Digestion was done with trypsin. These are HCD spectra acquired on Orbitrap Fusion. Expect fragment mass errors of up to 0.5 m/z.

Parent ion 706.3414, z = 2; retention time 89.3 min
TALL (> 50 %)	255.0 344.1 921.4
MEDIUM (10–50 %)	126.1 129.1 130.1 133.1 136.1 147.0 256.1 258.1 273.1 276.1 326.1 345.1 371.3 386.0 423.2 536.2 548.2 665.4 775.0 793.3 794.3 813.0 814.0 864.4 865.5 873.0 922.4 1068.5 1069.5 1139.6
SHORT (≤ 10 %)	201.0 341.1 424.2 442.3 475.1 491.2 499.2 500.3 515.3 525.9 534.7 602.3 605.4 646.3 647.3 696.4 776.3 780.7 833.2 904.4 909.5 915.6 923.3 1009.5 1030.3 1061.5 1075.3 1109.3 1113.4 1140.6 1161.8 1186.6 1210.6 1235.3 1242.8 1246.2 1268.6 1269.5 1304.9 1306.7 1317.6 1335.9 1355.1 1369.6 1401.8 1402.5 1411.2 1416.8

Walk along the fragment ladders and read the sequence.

Converting the precursor at m/z 706.3414 (2+) to neutral mass gives 1410.668 Da.

The y series goes from the C-terminus, and its starting value is water plus a proton (19.018):
y1 147.0: +128.0 = K/Q
y2 276.1: +129.1 = E
y3 423.2: +147.1 = F
y4 536.2: +113.0 = L/I
y5 665.4: +129.2 = E
y6 793.3: +127.9 = K/Q
y7 864.4: +71.1 = A
y8 921.4: +57.0 = G
y9 1068.5: +147.1 = F
y10 1139.6: +71.1 = A
y11 1268.6: +129.0 = E
Remaining mass between the last y ion and MH+: 143.1 = a stretch that the mass alone does not identify

With a proton (1.007) as the starting point, the b ladder from the N-terminus reads:
b(n) 273.1: +272.1 = a stretch that the mass alone does not identify
b(n) 344.1: +71.0 = A
b(n) 491.2: +147.1 = F
b(n) 548.2: +57.0 = G

These singly charged ions give only part of the sequence: (143.1 Da)EAFGA(K/Q)ELFE(K/Q). L is written for L/I.

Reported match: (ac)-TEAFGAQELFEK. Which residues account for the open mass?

Gap 143.1 -> (ac)-T (143.058)
Calculated mass 1410.667 Da; observed 1410.668 Da.

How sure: 0.99
Ion assignments: 129.1 = y1-H2O | 147.0 = y1 | 255.0 = b2-H2O | 258.1 = y2-H2O | 273.1 = b2 | 276.1 = y2 | 326.1 = b3-H2O | 344.1 = b3 | 423.2 = y3 | 424.2 = y3 M+1 | 491.2 = b4 | 525.9 = y9-H2O^2+ | 534.7 = y9^2+ | 536.2 = y4 | 548.2 = b5 | 665.4 = y5 | 776.3 = y6-NH3 | 793.3 = y6 | 864.4 = y7 | 865.5 = y7 M+1 | 904.4 = y8-NH3 | 921.4 = y8 | 922.4 = y8 M+1 | 1068.5 = y9 | 1069.5 = y9 M+1 | 1139.6 = y10 | 1140.6 = y10 M+1 | 1268.6 = y11